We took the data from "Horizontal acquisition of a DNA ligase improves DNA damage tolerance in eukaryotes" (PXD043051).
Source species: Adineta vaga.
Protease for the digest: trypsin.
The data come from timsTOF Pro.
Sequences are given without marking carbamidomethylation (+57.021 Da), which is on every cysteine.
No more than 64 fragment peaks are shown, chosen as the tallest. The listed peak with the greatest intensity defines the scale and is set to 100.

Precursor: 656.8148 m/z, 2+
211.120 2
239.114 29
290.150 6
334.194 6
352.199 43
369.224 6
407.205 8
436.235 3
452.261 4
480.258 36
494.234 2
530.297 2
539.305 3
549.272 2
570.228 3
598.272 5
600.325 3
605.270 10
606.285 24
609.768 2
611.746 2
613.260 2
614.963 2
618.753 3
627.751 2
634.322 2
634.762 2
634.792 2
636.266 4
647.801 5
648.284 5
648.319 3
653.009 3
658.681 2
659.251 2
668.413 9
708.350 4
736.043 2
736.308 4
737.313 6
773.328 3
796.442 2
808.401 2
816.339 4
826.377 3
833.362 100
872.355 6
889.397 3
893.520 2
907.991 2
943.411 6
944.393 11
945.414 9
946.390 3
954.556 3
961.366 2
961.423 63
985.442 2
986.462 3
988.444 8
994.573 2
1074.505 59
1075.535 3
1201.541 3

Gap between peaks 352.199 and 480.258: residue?
Between the peaks lies a gap of 128.059, matching glutamine (Q), for which the residue mass is 128.059.

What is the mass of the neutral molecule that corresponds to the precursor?
With 1.00728 as the proton mass, (m/z − 1.00728) × 2 = 1311.615 Da.

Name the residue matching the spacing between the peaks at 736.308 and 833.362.
Subtraction gives 97.054, which matches the residue mass of proline (P) (97.053).

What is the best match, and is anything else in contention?
THIQPMWEDR
ID confidence: 99%

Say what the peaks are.
y6 833.362, y7 961.423, y8 1074.505, b3 352.199, b4 480.258, b2 239.114, y9(2+) 606.285, y7-NH3 944.393, y4 605.270, y7-H2O 943.411, y2 290.150, precursor-H2O(2+) 647.801, y5 736.308, y6-NH3 816.339, b6 708.350, a4 452.261, a2 211.120, int. PMWED 659.251

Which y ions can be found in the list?
y2, y4, y5, y6, y7, y8 and y9.